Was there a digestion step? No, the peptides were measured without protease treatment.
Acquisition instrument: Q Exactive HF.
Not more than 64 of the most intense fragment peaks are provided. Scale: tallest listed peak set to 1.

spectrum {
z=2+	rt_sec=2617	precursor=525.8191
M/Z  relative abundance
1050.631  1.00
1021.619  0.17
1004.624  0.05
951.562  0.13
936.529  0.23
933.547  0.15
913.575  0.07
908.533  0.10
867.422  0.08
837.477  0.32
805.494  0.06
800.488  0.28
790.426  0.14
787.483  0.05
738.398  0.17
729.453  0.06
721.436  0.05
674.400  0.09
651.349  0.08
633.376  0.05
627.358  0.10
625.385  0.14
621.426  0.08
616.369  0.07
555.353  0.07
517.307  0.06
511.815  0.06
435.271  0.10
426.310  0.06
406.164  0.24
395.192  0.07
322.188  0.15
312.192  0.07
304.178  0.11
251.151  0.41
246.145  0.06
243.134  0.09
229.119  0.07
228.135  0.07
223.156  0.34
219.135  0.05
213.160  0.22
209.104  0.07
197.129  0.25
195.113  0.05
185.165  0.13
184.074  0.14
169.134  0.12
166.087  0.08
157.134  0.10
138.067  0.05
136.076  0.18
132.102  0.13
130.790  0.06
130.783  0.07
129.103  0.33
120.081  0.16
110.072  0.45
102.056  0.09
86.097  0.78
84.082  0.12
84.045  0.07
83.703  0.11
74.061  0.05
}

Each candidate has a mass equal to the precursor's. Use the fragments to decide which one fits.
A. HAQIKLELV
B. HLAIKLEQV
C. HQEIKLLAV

HLAIKLEQV, candidate B. Matched b and y fragment ions: 3 for A, 10 for B and 2 for C.

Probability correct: 0.98
Explained peaks: 84.045 immonium E-H2O | 84.082 immonium K-NH3 | 86.097 immonium L/I | 102.056 immonium E | 110.072 immonium H | 223.156 a2 | 228.135 y2-H2O | 229.119 y2-NH3 | 246.145 y2 | 251.151 b2 | 304.178 b3-H2O | 322.188 b3 | 426.310 int LAIK | 435.271 b4 | 517.307 parent-NH3²⁺ | 616.369 y5 | 729.453 y6 | 787.483 b7-H2O | 800.488 y7 | 805.494 b7 | 913.575 y8 | 933.547 b8 | 1050.631 parent